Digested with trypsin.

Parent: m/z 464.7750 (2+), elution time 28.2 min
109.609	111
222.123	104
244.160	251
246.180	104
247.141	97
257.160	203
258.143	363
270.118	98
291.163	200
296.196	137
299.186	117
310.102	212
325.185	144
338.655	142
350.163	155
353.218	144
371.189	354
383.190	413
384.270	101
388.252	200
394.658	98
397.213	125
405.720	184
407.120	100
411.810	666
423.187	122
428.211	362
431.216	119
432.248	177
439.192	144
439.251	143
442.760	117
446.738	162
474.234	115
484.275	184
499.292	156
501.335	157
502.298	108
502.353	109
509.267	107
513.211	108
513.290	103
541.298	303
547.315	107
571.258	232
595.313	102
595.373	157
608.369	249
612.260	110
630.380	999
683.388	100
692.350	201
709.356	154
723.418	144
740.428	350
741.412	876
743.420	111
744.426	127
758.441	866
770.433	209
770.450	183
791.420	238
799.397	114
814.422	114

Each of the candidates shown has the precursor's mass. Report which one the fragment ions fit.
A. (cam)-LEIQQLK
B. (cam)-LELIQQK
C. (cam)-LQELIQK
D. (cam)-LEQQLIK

C = (cam)-LQELIQK. Ion types: b and y; matched: 3 for A, 1 for B, 6 for C and 3 for D.

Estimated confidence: fairly confident
Assignments:
y2-18 257.160
y2-17 258.143
internal QEL 371.189
y3 388.252
b3 428.211
internal QELI 484.275
y4 501.335
b4 541.298
y5 630.380
y6-18 740.428
y6-17 741.412
y6 758.441